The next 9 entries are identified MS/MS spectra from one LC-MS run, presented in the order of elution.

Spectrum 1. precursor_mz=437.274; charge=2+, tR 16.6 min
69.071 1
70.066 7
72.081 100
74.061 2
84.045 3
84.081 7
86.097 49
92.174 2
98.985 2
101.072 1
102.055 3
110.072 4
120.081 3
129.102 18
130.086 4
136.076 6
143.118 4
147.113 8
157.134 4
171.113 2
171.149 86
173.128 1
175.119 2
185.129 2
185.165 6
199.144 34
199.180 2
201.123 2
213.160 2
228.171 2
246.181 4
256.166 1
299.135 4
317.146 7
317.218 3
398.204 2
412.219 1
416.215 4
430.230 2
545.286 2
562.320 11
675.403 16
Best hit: VVIGSTAVK (99%)
Modifications: none
Elemental formula: C39H72N10O12
Organism: Aliivibrio salmonicida
Measured neutral mass: 872.533 Da
Stretches of unproven order: G4-T6
Peaks accounted for: 147.113 (y1), 246.181 (y2), 317.218 (y3), 562.320 (y6), 675.403 (y7), 199.144 (b2), 129.102 (y1-H2O), 130.086 (y1-NH3), 228.171 (y2-H2O), 201.123 (y4-NH3++), 171.149 (a2), 143.118 (internal-IG-CO), 171.113 (internal-IG), 185.165 (internal-VI-CO), 213.160 (internal-VI), 317.146 (internal-GSTA), 72.081 (Imm-V), 74.061 (Imm-T), 84.081 (Imm-K-NH3), 86.097 (Imm-L/I)

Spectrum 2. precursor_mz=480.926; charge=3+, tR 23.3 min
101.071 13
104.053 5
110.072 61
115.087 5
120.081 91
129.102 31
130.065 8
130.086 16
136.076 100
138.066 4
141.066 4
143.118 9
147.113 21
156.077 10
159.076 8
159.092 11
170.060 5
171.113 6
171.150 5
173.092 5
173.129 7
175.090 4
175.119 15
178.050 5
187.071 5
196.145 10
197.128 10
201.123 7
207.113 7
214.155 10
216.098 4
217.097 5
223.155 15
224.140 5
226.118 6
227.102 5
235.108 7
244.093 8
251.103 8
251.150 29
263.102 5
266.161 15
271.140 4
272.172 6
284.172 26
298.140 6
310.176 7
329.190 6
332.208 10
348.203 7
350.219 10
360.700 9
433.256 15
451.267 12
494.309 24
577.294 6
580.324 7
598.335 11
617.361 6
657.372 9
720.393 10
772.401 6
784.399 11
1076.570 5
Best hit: HLVTFADYPIHK (99%)
Modifications: none
Elemental formula: C69H101N17O17
Organism: Aliivibrio salmonicida
Measured neutral mass: 1439.756 Da
Stretches of unproven order: H1-L2, P9-I10
Peaks accounted for: 147.113 (y1), 284.172 (y2), 494.309 (y4), 657.372 (y5), 329.190 (y5++), 772.401 (y6), 251.150 (b2), 350.219 (b3), 451.267 (b4), 598.335 (b5), 784.399 (b7), 129.102 (y1-H2O), 130.086 (y1-NH3), 266.161 (y2-H2O), 332.208 (b3-H2O), 433.256 (b4-H2O), 580.324 (b5-H2O), 223.155 (a2), 159.076 (internal-AD-CO), 173.129 (internal-VT-CO), 187.071 (internal-AD), 201.123 (internal-VT), 348.203 (internal-PIH), 110.072 (Imm-H), 120.081 (Imm-F), 136.076 (Imm-Y)

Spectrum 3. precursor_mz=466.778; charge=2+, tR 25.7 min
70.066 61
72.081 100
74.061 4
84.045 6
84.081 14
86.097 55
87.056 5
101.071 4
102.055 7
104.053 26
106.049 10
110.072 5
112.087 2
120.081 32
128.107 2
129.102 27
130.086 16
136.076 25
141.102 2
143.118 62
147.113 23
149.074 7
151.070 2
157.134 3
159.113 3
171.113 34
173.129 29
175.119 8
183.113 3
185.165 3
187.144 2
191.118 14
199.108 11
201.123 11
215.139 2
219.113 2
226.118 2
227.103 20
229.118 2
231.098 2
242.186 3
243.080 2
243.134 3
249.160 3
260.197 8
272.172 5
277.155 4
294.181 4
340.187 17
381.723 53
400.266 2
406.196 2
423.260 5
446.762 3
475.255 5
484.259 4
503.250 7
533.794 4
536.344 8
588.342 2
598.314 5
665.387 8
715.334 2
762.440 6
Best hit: VAPELYLK (99%)
Modifications: none
Elemental formula: C45H73N9O12
Organism: Aliivibrio salmonicida
Measured neutral mass: 931.541 Da
Stretches of unproven order: V1-A2
Peaks accounted for: 147.113 (y1), 260.197 (y2), 423.260 (y3), 536.344 (y4), 665.387 (y5), 762.440 (y6), 381.723 (y6++), 171.113 (b2), 129.102 (y1-H2O), 130.086 (y1-NH3), 242.186 (y2-H2O), 143.118 (a2), 199.108 (internal-PE-CO), 215.139 (internal-EL-CO), 227.103 (internal-PE), 243.134 (internal-EL), 249.160 (internal-LY-CO), 277.155 (internal-LY), 340.187 (internal-PEL), 406.196 (internal-ELY), 503.250 (internal-PELY), 70.066 (Imm-P), 72.081 (Imm-V), 84.045 (Imm-E-H2O), 84.081 (Imm-K-NH3), 86.097 (Imm-L/I), 102.055 (Imm-E), 136.076 (Imm-Y)

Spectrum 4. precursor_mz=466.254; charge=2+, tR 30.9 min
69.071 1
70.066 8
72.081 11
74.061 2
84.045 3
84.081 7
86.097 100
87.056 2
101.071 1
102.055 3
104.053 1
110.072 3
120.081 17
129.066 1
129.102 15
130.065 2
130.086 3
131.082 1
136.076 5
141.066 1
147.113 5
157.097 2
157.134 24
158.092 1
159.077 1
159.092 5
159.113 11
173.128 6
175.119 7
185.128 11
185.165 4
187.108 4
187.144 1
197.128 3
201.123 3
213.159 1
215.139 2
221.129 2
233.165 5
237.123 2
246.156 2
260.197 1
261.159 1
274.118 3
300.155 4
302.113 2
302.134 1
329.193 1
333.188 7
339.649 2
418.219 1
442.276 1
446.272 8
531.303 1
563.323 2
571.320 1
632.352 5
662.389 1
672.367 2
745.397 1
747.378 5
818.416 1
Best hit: LADWLSAR (99%)
Modifications: none
Elemental formula: C42H66N12O12
Organism: Aliivibrio salmonicida
Measured neutral mass: 930.493 Da
Stretches of unproven order: none
Peaks accounted for: 175.119 (y1), 246.156 (y2), 333.188 (y3), 446.272 (y4), 632.352 (y5), 747.378 (y6), 818.416 (y7), 185.128 (b2), 300.155 (b3), 158.092 (y1-NH3), 157.134 (a2), 131.082 (internal-SA-CO), 141.066 (internal-SA-H2O), 159.077 (internal-SA), 173.128 (internal-LS-CO), 201.123 (internal-LS), 274.118 (internal-DW-CO), 302.113 (internal-DW), 86.097 (Imm-L/I), 159.092 (Imm-W)

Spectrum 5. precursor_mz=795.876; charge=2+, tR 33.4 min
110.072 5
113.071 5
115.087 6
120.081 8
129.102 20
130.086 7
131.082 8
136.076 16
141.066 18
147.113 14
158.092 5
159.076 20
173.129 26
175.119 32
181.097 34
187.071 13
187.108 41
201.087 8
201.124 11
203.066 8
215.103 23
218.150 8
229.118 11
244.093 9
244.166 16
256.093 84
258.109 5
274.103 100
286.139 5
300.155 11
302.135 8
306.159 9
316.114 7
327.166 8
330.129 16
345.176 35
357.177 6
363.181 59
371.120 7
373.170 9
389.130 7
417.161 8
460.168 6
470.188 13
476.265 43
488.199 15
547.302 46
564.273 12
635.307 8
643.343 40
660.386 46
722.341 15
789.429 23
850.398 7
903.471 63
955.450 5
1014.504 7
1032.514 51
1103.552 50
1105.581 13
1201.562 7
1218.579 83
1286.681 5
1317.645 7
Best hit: ASDVDAENELALGMR (99%)
Modifications: none
Elemental formula: C64H107N19O26S
Organism: Aliivibrio salmonicida
Measured neutral mass: 1589.737 Da
Stretches of unproven order: A1-S2
Peaks accounted for: 175.119 (y1), 306.159 (y2), 363.181 (y3), 476.265 (y4), 547.302 (y5), 660.386 (y6), 789.429 (y7), 903.471 (y8), 1032.514 (y9), 1103.552 (y10), 1218.579 (y11), 1317.645 (y12), 159.076 (b2), 274.103 (b3), 373.170 (b4), 488.199 (b5), 158.092 (y1-NH3), 1014.504 (y9-H2O), 1201.562 (y11-NH3), 141.066 (b2-H2O), 256.093 (b3-H2O), 470.188 (b5-H2O), 131.082 (a2), 345.176 (a4), 187.071 (internal-DA), 187.108 (internal-DV-CO), 201.087 (internal-AE), 203.066 (internal-SD), 215.103 (internal-DV), 244.093 (internal-EN), 286.139 (internal-VDA), 302.135 (internal-SDV), 316.114 (internal-DAE), 330.129 (internal-DVD), 357.177 (internal-NEL), 417.161 (internal-SDVD)

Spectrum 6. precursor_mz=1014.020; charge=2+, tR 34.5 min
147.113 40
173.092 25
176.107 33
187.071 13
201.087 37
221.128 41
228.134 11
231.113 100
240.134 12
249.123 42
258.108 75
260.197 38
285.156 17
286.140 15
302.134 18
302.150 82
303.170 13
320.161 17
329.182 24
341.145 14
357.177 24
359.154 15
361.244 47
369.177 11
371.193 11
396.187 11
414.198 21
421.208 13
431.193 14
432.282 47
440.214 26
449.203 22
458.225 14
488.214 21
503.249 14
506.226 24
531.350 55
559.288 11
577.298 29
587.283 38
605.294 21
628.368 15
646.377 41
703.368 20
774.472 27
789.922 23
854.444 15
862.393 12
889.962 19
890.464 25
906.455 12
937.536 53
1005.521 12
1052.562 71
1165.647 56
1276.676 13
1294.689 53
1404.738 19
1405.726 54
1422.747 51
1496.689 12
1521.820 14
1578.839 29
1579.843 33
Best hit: FTAEGVQEIDYKDVATLK (99%)
Modifications: none
Elemental formula: C91H143N21O31
Organism: Aliivibrio salmonicida
Measured neutral mass: 2026.025 Da
Stretches of unproven order: F1-T2
Peaks accounted for: 147.113 (y1), 260.197 (y2), 361.244 (y3), 432.282 (y4), 531.350 (y5), 646.377 (y6), 774.472 (y7), 937.536 (y8), 1052.562 (y9), 1165.647 (y10), 1294.689 (y11), 1422.747 (y12), 1521.820 (y13), 1578.839 (y14), 789.922 (y14++), 854.444 (y15++), 889.962 (y16++), 249.123 (b2), 320.161 (b3), 449.203 (b4), 506.226 (b5), 605.294 (b6), 862.393 (b8), 1496.689 (b13), 628.368 (y6-H2O), 1276.676 (y11-H2O), 1404.738 (y12-H2O), 1405.726 (y12-NH3), 703.368 (y12-NH3++), 231.113 (b2-H2O), 302.150 (b3-H2O), 431.193 (b4-H2O), 488.214 (b5-H2O), 587.283 (b6-H2O), 221.128 (a2), 421.208 (a4), 577.298 (a6), 173.092 (internal-TA), 187.071 (internal-EG), 201.087 (internal-AE), 228.134 (internal-VQ), 258.108 (internal-QE), 285.156 (internal-GVQ), 286.140 (internal-EGV), 302.134 (internal-TAE), 357.177 (internal-VQE), 359.154 (internal-TAEG), 371.193 (internal-QEI), 414.198 (internal-EGVQ), 890.464 (y16++ iso1), 1579.843 (y14 iso1)

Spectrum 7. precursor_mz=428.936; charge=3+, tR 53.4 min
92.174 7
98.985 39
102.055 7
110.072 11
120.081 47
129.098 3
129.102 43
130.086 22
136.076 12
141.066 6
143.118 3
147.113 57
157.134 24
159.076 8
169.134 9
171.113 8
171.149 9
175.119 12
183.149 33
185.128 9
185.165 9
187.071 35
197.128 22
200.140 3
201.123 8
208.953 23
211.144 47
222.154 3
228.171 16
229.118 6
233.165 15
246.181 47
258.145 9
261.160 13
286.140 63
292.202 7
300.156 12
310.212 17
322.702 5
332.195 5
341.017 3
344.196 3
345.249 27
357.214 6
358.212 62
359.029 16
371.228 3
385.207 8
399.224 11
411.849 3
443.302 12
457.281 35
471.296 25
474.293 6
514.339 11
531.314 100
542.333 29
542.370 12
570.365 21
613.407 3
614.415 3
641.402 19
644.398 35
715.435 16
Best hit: VPLFIAIGEVVK (99%)
Modifications: none
Elemental formula: C63H105N13O15
Organism: Aliivibrio salmonicida
Measured neutral mass: 1283.786 Da
Stretches of unproven order: V1-P2
Peaks accounted for: 147.113 (y1), 246.181 (y2), 345.249 (y3), 474.293 (y4), 531.314 (y5), 644.398 (y6), 322.702 (y6++), 715.435 (y7), 197.128 (b2), 310.212 (b3), 457.281 (b4), 570.365 (b5), 641.402 (b6), 129.102 (y1-H2O), 130.086 (y1-NH3), 228.171 (y2-H2O), 292.202 (b3-H2O), 169.134 (a2), 542.370 (a5), 613.407 (a6), 143.118 (internal-IG-CO), 157.134 (internal-IA-CO), 159.076 (internal-GE-CO), 171.113 (internal-IG), 183.149 (internal-PL-CO), 185.128 (internal-IA), 187.071 (internal-GE), 201.123 (internal-EV-CO), 211.144 (internal-PL), 229.118 (internal-EV), 233.165 (internal-LF-CO), 261.160 (internal-LF), 286.140 (internal-GEV), 300.156 (internal-IGE), 332.195 (internal-FIA), 358.212 (internal-PLF), 385.207 (internal-GEVV), 399.224 (internal-IGEV), 471.296 (internal-PLFI), 542.333 (internal-PLFIA), 102.055 (Imm-E), 120.081 (Imm-F)

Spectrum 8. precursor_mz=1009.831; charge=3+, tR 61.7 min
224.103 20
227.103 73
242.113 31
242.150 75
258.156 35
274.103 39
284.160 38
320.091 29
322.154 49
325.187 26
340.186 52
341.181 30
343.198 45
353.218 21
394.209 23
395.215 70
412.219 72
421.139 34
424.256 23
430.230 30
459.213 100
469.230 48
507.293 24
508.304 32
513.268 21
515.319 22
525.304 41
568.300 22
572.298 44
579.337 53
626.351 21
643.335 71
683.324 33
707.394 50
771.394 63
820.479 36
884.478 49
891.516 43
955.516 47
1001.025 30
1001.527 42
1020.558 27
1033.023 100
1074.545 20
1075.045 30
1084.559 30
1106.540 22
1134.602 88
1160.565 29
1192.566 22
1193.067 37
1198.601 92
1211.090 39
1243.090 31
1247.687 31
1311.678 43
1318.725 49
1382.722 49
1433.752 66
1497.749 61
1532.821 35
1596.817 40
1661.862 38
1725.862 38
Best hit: GIATSLTGDM(ox)PEIEVDAINEALQALHM(ox)R (99%)
Modifications: oxidation on M10 and oxidation on M27
Elemental formula: C127H211N35O46S2
Organism: Aliivibrio salmonicida
Measured neutral mass: 3026.471 Da
Stretches of unproven order: G1-A3, G8-D9, P11-I13, M27-R28
Peaks accounted for: 322.154 (y2), 459.213 (y3), 572.298 (y4), 643.335 (y5), 771.394 (y6), 884.478 (y7), 955.516 (y8), 1084.559 (y9), 1198.601 (y10), 1311.678 (y11), 1382.722 (y12), 1497.749 (y13), 1596.817 (y14), 1725.862 (y15), 1033.023 (y18++), 1106.540 (y19++), 1192.566 (y21++), 1243.090 (y22++), 242.150 (b3), 343.198 (b4), 430.230 (b5), 258.156 (y2-CH4SO), 395.215 (y3-CH4SO), 579.337 (y5-CH4SO), 707.394 (y6-CH4SO), 820.479 (y7-CH4SO), 891.516 (y8-CH4SO), 1020.558 (y9-CH4SO), 1134.602 (y10-CH4SO), 1247.687 (y11-CH4SO), 1318.725 (y12-CH4SO), 1433.752 (y13-CH4SO), 1532.821 (y14-CH4SO), 1661.862 (y15-CH4SO), 1001.025 (y18-CH4SO++), 1074.545 (y19-CH4SO++), 1160.565 (y21-CH4SO++), 1211.090 (y22-CH4SO++), 325.187 (b4-H2O), 412.219 (b5-H2O), 525.304 (b6-H2O), 626.351 (b7-H2O), 227.103 (internal-PE), 274.103 (internal-TGD), 320.091 (internal-GDM(ox)), 340.186 (internal-PEI), 421.139 (internal-TGDM(ox)), 469.230 (internal-PEIE), 568.300 (internal-PEIEV), 683.324 (internal-PEIEVD), 1001.527 (y18-CH4SO++ iso1), 1075.045 (y19-CH4SO++ iso1), 1193.067 (y21++ iso1)

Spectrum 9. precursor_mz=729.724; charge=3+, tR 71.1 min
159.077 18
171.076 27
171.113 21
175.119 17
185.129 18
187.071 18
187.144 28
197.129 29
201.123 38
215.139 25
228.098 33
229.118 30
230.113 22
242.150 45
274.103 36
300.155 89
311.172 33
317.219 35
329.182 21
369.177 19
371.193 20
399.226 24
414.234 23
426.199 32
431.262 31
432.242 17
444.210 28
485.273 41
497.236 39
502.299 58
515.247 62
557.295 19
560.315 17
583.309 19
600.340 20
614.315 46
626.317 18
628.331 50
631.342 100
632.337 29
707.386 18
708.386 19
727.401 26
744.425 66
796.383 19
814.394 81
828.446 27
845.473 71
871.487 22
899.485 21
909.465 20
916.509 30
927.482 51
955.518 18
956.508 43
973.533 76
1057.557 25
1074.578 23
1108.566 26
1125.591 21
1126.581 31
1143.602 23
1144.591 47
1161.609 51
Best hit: AGLSDAIADLVSTGATLEANGLK (99%)
Modifications: none
Elemental formula: C93H159N25O35
Organism: Aliivibrio salmonicida
Measured neutral mass: 2186.150 Da
Stretches of unproven order: A1-L3, A8-D9, G21-K23
Peaks accounted for: 317.219 (y3), 431.262 (y4), 502.299 (y5), 631.342 (y6), 744.425 (y7), 845.473 (y8), 916.509 (y9), 973.533 (y10), 1074.578 (y11), 1161.609 (y12), 242.150 (b3), 329.182 (b4), 444.210 (b5), 515.247 (b6), 628.331 (b7), 814.394 (b9), 927.482 (b10), 414.234 (y4-NH3), 485.273 (y5-NH3), 614.315 (y6-NH3), 727.401 (y7-NH3), 828.446 (y8-NH3), 899.485 (y9-NH3), 955.518 (y10-H2O), 956.508 (y10-NH3), 1057.557 (y11-NH3), 1143.602 (y12-H2O), 1144.591 (y12-NH3), 311.172 (b4-H2O), 426.199 (b5-H2O), 497.236 (b6-H2O), 796.383 (b9-H2O), 909.465 (b10-H2O), 600.340 (a7), 159.077 (internal-TG), 171.113 (internal-GL), 185.129 (internal-AI), 187.071 (internal-DA), 187.144 (internal-TL-CO), 197.129 (internal-TL-H2O), 201.123 (internal-LS), 215.139 (internal-TL), 229.118 (internal-DL), 230.113 (internal-TGA), 274.103 (internal-SDA), 300.155 (internal-DAI), 371.193 (internal-DAIA), 399.226 (internal-ADLV)

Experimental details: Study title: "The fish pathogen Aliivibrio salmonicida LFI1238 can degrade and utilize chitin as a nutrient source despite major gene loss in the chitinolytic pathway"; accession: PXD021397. This one is from Aliivibrio salmonicida LFI1238. Cultures in minimal medium with 1% beta-chitin harvested at mid-exponential phase; supernatant, pellet and chitin-bound fractions; BugBuster lysis, TCA precipitation, short SDS-gel cleanup, in-gel trypsin digestion, C18 ZipTip; label-free LC-MS/MS on Q Exactive. The sample: strain: LFI1238; medium: minimal medium with 1% beta-chitin as sole carbon source; time: mid-exponential phase. The sample was digested using trypsin. Tandem mass spectra were obtained on Q Exactive by means of HCD fragmentation.